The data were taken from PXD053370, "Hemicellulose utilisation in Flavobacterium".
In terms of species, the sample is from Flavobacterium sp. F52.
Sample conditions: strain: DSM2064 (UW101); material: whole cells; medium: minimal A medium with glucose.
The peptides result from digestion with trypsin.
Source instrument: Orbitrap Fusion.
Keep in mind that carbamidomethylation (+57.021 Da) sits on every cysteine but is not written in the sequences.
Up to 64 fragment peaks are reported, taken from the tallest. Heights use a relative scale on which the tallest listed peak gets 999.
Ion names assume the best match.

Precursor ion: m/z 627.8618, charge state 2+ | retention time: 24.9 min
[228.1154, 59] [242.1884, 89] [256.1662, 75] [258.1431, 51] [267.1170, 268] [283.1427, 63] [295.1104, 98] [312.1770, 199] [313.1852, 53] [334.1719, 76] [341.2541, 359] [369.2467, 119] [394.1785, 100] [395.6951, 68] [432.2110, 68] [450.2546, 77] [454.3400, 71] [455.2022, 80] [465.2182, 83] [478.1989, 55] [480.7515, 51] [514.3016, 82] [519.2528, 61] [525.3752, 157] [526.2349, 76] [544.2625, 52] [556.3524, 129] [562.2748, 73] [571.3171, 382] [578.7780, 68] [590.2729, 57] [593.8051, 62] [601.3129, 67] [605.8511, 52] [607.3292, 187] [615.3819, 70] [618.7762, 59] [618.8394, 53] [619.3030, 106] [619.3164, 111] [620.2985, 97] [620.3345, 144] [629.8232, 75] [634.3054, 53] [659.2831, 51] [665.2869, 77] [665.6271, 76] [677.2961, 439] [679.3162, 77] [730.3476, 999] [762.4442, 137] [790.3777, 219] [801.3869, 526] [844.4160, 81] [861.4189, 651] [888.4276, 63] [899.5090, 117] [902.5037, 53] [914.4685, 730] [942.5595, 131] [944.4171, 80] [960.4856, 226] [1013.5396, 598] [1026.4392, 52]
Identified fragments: 519.2528: y4, 730.3476: y6, 801.3869: y7, 914.4685: y8, 1013.5396: y9, 571.3171: y10 2+, 242.1884: b2, 341.2541: b3, 454.3400: b4, 525.3752: b5, 258.1431: y2-H2O, 455.2022: internal PNGW
Interpretation: IKVIAPNGWEK
Estimated probability: 0.99
Modifications: none | Matched intensity: 42% | Precursor neutral mass: 1253.709 Da | Residues whose order the peaks leave open: P6-N7, G8-K11